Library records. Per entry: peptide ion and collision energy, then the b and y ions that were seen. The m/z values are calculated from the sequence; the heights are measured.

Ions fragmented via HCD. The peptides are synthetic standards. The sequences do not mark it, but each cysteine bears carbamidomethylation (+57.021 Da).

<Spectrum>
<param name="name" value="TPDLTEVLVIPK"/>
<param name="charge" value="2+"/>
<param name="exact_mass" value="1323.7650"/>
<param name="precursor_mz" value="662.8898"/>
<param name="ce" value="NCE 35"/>
<mz_values>147.113 199.108 244.166 314.135 357.250 427.219 456.318 528.266 569.402 612.366 657.309 756.377 797.513 869.461 898.561 968.530 1011.645 1126.672</mz_values>
<intensity_values>356 428 1000 253 156 82 34 37 29 80 42 102 75 112 86 58 39 74</intensity_values>
<annotation>"y1" "b2" "y2" "b3" "y3" "b4" "y4" "b5" "y5" "y11++" "b6" "b7" "y7" "b8" "y8" "b9" "y9" "y10"</annotation>
</Spectrum>

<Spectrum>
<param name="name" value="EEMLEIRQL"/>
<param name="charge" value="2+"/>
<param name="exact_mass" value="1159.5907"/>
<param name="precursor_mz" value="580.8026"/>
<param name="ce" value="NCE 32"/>
<mz_values>132.102 259.092 260.160 386.240 390.133 416.262 503.217 529.346 658.388 771.472 901.445 902.513 1029.503 1031.555</mz_values>
<intensity_values>30 405 20 18 98 304 12 653 1000 601 21 476 11 24</intensity_values>
<annotation>"y1" "b2" "y2" "y6++" "b3" "y3" "b4" "y4" "y5" "y6" "b7" "y7" "b8" "y8"</annotation>
</Spectrum>

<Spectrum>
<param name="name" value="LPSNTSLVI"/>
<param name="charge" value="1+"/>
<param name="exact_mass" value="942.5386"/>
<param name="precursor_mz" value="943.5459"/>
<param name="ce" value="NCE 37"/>
<mz_values>211.144 231.170 298.176 412.219 513.267 600.299 713.383</mz_values>
<intensity_values>1000 135 417 591 367 809 113</intensity_values>
<annotation>"b2" "y2" "b3" "b4" "b5" "b6" "b7"</annotation>
</Spectrum>

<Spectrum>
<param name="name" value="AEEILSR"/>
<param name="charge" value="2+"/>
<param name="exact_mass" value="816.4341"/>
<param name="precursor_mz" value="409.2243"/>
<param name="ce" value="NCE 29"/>
<mz_values>175.119 201.087 244.663 262.151 330.130 375.235 443.214 488.319 617.362 746.404</mz_values>
<intensity_values>72 481 19 219 144 390 16 369 1000 74</intensity_values>
<annotation>"y1" "b2" "y4++" "y2" "b3" "y3" "b4" "y4" "y5" "y6"</annotation>
</Spectrum>

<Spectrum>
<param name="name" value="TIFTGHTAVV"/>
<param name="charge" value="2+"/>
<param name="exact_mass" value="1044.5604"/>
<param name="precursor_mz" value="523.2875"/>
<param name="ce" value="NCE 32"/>
<mz_values>118.086 215.139 217.155 362.207 379.695 389.239 415.214 416.222 526.298 583.320 657.336 684.367 758.383 829.420 831.436 928.489 944.520</mz_values>
<intensity_values>274 925 137 47 11 11 207 47 65 122 40 199 80 241 1000 133 19</intensity_values>
<annotation>"y1" "b2" "y2" "b3" "b7++" "y4" "b8++" "y8++" "y5" "y6" "b6" "y7" "b7" "b8" "y8" "b9" "y9"</annotation>
</Spectrum>

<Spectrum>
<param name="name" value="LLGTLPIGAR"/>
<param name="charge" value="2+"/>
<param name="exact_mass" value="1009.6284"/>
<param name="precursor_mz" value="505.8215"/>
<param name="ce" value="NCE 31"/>
<mz_values>175.119 227.175 257.161 284.197 303.178 313.703 385.245 416.262 449.279 498.329 513.314 626.398 727.446 784.468 897.552</mz_values>
<intensity_values>39 300 58 47 24 16 91 19 23 13 662 156 82 1000 93</intensity_values>
<annotation>"y1" "b2" "y5++" "b3" "y3" "y6++" "b4" "y4" "y9++" "b5" "y5" "y6" "y7" "y8" "y9"</annotation>
</Spectrum>

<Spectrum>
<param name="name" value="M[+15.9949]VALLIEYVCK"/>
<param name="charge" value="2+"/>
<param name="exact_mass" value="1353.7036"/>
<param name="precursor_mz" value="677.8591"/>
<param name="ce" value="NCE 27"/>
<mz_values>147.113 247.111 307.143 318.148 406.205 406.212 431.232 462.747 519.289 544.316 569.275 657.400 698.318 786.443 811.402 924.486 949.506 1037.570 1048.575 1108.607 1207.676</mz_values>
<intensity_values>56 749 297 964 147 147 334 12 30 183 221 54 382 30 678 729 23 631 12 1000 58</intensity_values>
<annotation>"y1" "b2" "y2" "b3" "y6++" "y3" "b4" "y7++" "y8++" "b5" "y4" "b6" "y5" "b7" "y6" "y7" "b8" "y8" "b9" "y9" "y10"</annotation>
</Spectrum>

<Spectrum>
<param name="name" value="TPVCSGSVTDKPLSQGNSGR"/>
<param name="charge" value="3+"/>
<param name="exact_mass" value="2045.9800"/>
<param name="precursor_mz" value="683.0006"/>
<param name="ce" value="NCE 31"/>
<mz_values>175.119 199.108 298.176 319.172 433.215 458.236 490.237 522.283 545.239 579.797 602.260 615.295 618.295 630.321 671.837 679.855 689.292 705.327 723.371 751.882 788.361 795.398 818.411 875.413 889.408 915.464 924.947 973.473 1004.435 1043.559 1132.530 1158.586 1259.634</mz_values>
<intensity_values>43 234 198 28 20 281 130 99 46 25 32 24 97 106 16 46 60 346 55 187 75 388 152 682 27 1000 300 51 99 93 23 44 67</intensity_values>
<annotation>"y1" "b2" "b3" "y3" "y4" "y9++" "y5" "y10++" "b5" "y11++" "b6" "b12++" "y6" "y12++" "b13++" "y13++" "b7" "y7" "y14++" "y15++" "b8" "y16++" "y8" "y17++" "b9" "y9" "y18++" "y19++" "b10" "y10" "b11" "y11" "y12"</annotation>
</Spectrum>

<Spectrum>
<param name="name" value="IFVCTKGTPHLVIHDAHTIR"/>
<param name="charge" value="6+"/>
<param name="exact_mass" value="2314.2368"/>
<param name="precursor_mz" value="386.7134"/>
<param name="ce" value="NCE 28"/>
<mz_values>175.119 261.160 263.658 288.203 299.177 356.690 389.251 425.220 437.914 454.239 470.265 481.762 522.955 526.310 531.296 565.653 587.838 597.347 599.336 652.679 656.368 704.894 712.374 783.929 849.433 962.517 1061.585</mz_values>
<intensity_values>206 49 414 163 552 153 642 1000 158 128 201 522 56 372 367 83 349 370 143 123 137 192 559 167 280 111 85</intensity_values>
<annotation>"y1" "b2" "y4++" "y2" "y5++" "y6++" "y3" "y7++" "y11+++" "b8++" "y12+++" "y8++" "y14+++" "y4" "y9++" "y15+++" "y10++" "y5" "y16+++" "y17+++" "y11++" "y12++" "y6" "y14++" "y7" "y8" "y9"</annotation>
</Spectrum>

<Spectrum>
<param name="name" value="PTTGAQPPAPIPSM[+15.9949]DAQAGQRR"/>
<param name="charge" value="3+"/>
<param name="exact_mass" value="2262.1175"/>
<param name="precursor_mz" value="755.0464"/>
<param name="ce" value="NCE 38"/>
<mz_values>175.119 199.108 300.155 357.177 393.720 428.214 556.273 616.794 721.862 757.381 786.433 805.907 854.433 901.460 982.492</mz_values>
<intensity_values>1000 468 111 239 416 354 285 237 272 193 707 354 823 104 126</intensity_values>
<annotation>"y1" "b2" "b3" "b4" "y7++" "b5" "b6" "y11++" "y13++" "y14++" "y7" "y15++" "y16++" "y8" "y19++"</annotation>
</Spectrum>

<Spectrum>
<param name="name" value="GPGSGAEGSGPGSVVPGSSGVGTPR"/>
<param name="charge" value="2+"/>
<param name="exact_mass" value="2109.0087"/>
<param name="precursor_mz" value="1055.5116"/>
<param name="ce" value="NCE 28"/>
<mz_values>155.081 175.119 272.172 299.135 427.194 430.241 556.236 613.258 700.290 757.311 817.416 914.469 1013.537 1097.486 1112.606 1196.554 1199.638 1353.712 1410.734 1497.766 1554.787 1683.830</mz_values>
<intensity_values>18 36 94 28 24 39 77 34 57 44 34 1000 219 63 40 292 39 101 118 57 82 33</intensity_values>
<annotation>"b2" "y1" "y2" "b4" "b6" "y4" "b7" "b8" "b9" "b10" "y9" "y10" "y11" "b14" "y12" "b15" "y13" "y15" "y16" "y17" "y18" "y19"</annotation>
</Spectrum>

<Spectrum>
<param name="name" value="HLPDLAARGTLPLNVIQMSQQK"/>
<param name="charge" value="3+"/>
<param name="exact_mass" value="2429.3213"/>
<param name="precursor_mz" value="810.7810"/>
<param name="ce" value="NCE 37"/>
<mz_values>147.113 251.150 275.171 403.230 490.262 621.302 749.361 862.445 984.557 1042.070 1090.596 1285.693</mz_values>
<intensity_values>118 1000 59 35 136 81 55 48 41 21 67 53</intensity_values>
<annotation>"y1" "b2" "y2" "y3" "y4" "y5" "y6" "y7" "y18++" "y19++" "y20++" "y11"</annotation>
</Spectrum>